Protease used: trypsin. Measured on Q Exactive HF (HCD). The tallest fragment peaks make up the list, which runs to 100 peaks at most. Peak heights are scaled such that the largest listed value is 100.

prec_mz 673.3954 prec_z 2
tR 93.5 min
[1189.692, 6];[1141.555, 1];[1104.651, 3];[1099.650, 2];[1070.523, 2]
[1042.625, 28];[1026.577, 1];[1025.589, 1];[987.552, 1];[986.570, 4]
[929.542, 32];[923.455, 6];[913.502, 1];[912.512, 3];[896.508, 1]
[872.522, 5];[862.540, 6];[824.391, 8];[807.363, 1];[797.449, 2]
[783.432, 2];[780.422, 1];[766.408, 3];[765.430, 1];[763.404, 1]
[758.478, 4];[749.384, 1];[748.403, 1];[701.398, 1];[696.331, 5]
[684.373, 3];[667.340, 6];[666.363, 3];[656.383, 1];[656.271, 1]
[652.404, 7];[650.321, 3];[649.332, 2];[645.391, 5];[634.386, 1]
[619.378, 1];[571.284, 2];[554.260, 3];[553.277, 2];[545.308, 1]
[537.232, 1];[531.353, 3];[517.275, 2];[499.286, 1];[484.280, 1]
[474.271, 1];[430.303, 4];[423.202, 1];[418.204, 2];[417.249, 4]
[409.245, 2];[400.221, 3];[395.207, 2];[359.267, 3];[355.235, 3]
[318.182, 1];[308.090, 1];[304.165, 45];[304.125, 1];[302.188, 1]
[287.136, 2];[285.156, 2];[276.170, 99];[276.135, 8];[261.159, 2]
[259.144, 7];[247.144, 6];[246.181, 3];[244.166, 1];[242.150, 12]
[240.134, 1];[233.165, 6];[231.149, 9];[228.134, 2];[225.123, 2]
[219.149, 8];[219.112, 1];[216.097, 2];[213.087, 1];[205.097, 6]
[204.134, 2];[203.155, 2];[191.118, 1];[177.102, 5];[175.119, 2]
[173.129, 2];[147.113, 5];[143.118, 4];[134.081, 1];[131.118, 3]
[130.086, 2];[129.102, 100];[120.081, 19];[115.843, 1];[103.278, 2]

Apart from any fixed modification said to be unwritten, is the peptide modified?
Yes, the peptide has carbamidomethylation on the N-terminus.

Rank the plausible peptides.
[+57.0215]-VFIGNLNTALVK, probable, 85%

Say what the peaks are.
120.081 imm F, 129.102 a1, 130.086 y1-NH3, 147.113 y1, 216.097 int NT, 228.134 int NL, 233.165 int FI-CO, 246.181 y2, 261.159 int FI, 276.170 a2, 285.156 int IGN, 287.136 int NTA, 304.165 b2, 318.182 int FIG, 359.267 y3, 400.221 int LNTA, 417.249 b3, 430.303 y4, 474.271 b4, 531.353 y5, 571.284 b5-NH3, 645.391 y6, 684.373 b6-NH3, 701.398 b6, 758.478 y7, 872.522 y8, 912.512 y9-NH3, 929.542 y9, 1042.625 y10, 1189.692 y11

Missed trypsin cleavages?
Missed cleavages: none.

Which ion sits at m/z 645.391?
m/z: 645.391 | Ion: y6 | Description: the last 6 residues (NTALVK), charge 1+